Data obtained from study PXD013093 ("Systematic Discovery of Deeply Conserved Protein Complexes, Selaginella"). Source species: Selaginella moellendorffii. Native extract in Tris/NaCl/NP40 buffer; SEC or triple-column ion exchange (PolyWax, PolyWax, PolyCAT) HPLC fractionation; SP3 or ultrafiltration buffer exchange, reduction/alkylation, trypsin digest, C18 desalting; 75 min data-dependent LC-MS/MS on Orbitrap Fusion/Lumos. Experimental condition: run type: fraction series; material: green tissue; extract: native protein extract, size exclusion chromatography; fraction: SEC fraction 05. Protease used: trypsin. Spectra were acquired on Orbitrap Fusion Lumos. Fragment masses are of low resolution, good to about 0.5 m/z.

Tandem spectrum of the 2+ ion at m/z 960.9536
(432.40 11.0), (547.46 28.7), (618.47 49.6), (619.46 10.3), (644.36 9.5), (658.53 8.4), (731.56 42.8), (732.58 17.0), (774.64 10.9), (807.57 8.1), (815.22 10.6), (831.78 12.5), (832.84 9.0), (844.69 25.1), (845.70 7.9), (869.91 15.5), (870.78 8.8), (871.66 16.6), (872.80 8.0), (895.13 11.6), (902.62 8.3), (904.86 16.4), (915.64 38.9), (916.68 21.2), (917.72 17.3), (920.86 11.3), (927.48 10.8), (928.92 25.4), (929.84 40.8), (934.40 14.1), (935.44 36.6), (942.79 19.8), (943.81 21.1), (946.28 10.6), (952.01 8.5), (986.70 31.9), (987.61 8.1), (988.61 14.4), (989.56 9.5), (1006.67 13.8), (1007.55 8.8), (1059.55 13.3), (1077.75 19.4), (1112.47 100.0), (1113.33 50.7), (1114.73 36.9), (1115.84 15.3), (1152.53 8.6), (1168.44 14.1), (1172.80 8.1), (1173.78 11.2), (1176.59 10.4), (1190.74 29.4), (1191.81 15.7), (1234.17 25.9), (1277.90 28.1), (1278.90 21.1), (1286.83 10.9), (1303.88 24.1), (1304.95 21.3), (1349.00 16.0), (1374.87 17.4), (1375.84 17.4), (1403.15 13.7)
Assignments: {"432.40": "y3 +QER", "547.46": "y4 +D", "618.47": "y5 +A", "731.56": "y6 +L", "844.69": "y7 +L", "915.64": "y8 +A", "986.70": "y9 +A", "1114.73": "y10 +Q", "1277.90": "y11 +Y", "1349.00": "y12 +A", "644.36": "b6", "807.57": "b7 +Y", "935.44": "b8 +Q", "1006.67": "b9 +A", "1077.75": "b10 +A", "1190.74": "b11 +L", "1303.88": "b12 +L", "1374.87": "b13 +A", "988.61": "b9-H2O", "1059.55": "b10-H2O", "1172.80": "b11-H2O", "1173.78": "b11-NH3", "1286.83": "b12-NH3", "952.01": "parent-H2O(2+)", "619.46": "y5 M+1", "732.58": "y6 M+1", "845.70": "y7 M+1", "916.68": "y8 M+1", "987.61": "y9 M+1", "1007.55": "b9 M+1", "1115.84": "y10 M+1", "1191.81": "b11 M+1", "1278.90": "y11 M+1", "1304.95": "b12 M+1", "1375.84": "b13 M+1"}
Candidate: EEQDAAYQAALLADQER
Certainty: almost certain
Alternative assignments: none in contention
Elemental formula: C80H125N23O32; Error: +3.4 ppm; Matched intensity: 56%; Backbone bonds with an ion: 10 of 16